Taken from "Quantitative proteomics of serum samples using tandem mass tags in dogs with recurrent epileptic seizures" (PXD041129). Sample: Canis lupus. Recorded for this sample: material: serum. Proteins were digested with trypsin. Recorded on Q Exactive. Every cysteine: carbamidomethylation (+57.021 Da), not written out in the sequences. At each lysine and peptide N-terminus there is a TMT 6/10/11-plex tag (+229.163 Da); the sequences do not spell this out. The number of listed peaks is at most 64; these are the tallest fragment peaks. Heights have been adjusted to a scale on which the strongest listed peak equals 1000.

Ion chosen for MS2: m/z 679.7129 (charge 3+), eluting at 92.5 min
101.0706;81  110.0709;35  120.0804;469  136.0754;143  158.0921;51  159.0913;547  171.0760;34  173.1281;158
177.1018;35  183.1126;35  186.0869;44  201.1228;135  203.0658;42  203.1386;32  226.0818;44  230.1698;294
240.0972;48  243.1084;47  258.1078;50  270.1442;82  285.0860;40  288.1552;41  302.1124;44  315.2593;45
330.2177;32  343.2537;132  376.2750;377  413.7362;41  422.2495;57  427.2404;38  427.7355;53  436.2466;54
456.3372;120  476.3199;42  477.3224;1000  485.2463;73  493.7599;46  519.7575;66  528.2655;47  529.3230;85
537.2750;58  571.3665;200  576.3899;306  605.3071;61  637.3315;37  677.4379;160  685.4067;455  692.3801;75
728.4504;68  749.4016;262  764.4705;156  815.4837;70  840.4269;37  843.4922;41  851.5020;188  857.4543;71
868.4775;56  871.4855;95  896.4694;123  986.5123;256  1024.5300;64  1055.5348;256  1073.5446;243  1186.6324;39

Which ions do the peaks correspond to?
mz,ion
477.3224,y2
159.0913,imm(W)
685.4067,b4
376.2750,y1
576.3899,y3
230.1698,cleaved tag
986.5123,b6
1055.5348,b7-H2O
1073.5446,b7
571.3665,b3
851.5020,y6
677.4379,y4
173.1281,int(SL-CO)
764.4705,y5
201.1228,int(SL)
343.2537,b1
456.3372,b2
871.4855,b5
270.1442,int(SLS-H2O)
315.2593,a1
302.1124,int(WD)
203.0658,int(DS)
843.4922,a5
288.1552,int(SLS)
1186.6324,b8
183.1126,int(SL-H2O)
330.2177,y4-H2O++

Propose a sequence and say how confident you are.
LLDNWDSLSSTVTK [99%]

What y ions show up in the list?
y1, y2, y3, y4, y5 and y6.

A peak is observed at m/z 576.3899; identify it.
The signal at m/z 576.3899 corresponds to y3, namely the last 3 residues (VTK), charge 1+.

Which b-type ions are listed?
b1, b2, b3, b4, b5, b6, b7 and b8.

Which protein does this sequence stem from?
Apolipoprotein A-I (APOA1, P02648), residues 69 to 82.